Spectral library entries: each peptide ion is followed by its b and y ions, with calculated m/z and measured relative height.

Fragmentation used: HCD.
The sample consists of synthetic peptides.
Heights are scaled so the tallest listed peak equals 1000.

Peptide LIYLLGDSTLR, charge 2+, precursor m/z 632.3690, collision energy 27
(175.119 32) "y1",(227.175 556) "b2"
(288.203 14) "y2",(381.211 24) "y7++"
(389.251 20) "y3",(390.239 666) "b3"
(437.753 12) "y8++",(476.283 127) "y4"
(503.323 299) "b4",(519.285 87) "y9++"
(575.827 6) "y10++",(591.310 98) "y5"
(616.407 47) "b5",(648.331 1000) "y6"
(673.428 6) "b6",(761.415 686) "y7"
(788.455 2) "b7",(874.499 287) "y8"
(875.487 109) "b8",(1037.563 562) "y9"
(1150.647 17) "y10"

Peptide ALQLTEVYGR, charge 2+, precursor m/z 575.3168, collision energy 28
(175.119 25) "y1",(185.128 268) "b2"
(232.140 114) "y2",(313.187 503) "b3"
(362.685 38) "y6++",(395.204 269) "y3"
(426.271 80) "b4",(483.256 107) "y8++"
(494.272 242) "y4",(527.319 31) "b5"
(539.798 29) "y9++",(623.315 353) "y5"
(656.361 14) "b6",(724.362 1000) "y6"
(755.430 13) "b7",(837.446 871) "y7"
(965.505 397) "y8"

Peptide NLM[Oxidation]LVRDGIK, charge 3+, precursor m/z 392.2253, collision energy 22
(147.113 118) "y1",(159.113 92) "y3++"
(228.134 84) "b2",(260.197 9) "y2"
(294.677 61) "y5++",(317.218 96) "y3"
(344.211 69) "y6++",(372.215 9) "b6++"
(375.170 11) "b3",(400.753 277) "y7++"
(432.245 19) "y4",(458.239 12) "b8++"
(474.271 1000) "y8++",(530.813 382) "y9++"
(588.346 13) "y5",(687.415 26) "y6"
(800.499 13) "y7",(915.472 14) "b8"